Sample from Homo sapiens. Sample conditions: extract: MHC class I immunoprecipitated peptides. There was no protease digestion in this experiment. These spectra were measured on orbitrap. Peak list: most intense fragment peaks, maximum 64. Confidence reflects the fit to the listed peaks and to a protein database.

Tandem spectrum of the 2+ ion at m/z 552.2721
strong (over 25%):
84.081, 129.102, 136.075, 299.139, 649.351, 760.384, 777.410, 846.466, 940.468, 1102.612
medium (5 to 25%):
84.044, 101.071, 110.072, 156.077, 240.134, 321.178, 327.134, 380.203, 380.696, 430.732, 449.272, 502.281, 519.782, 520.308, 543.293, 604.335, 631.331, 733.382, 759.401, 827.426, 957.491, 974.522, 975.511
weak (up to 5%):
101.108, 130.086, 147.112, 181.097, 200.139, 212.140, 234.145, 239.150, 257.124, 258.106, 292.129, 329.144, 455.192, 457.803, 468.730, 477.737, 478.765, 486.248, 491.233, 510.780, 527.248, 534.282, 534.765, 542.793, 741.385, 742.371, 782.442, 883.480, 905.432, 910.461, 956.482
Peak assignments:
y1 +K: 147.112
y2 +S: 234.145
y3 +S: 321.178
y4 +K: 449.272
y5 +A: 520.308
y6 +E: 649.351
y7 +Q: 777.410
y8 +Y: 940.468
b2 +YY: 327.134
b3 +Q: 455.192
y1-H2O: 129.102
y1-NH3: 130.086
y7-H2O: 759.401
y7-NH3: 760.384
y7-H2O 2+: 380.203
y7-NH3 2+: 380.696
a2: 299.139
int AK: 200.139
int QE: 258.106
int YQ: 292.129
int QEA: 329.144
immonium E-H2O: 84.044
immonium K-NH3: 84.081
immonium Q: 101.071
immonium K: 101.108
immonium Y: 136.075
Candidate: YYQEAKSSK, probability 99%
PTMs: none | Molecular formula: C49H74N12O17 | Calculated mass: 1102.5295 Da | Precursor mass error: +0.1 ppm | Matched intensity: 63% | Backbone bonds with an ion: 8 of 8 | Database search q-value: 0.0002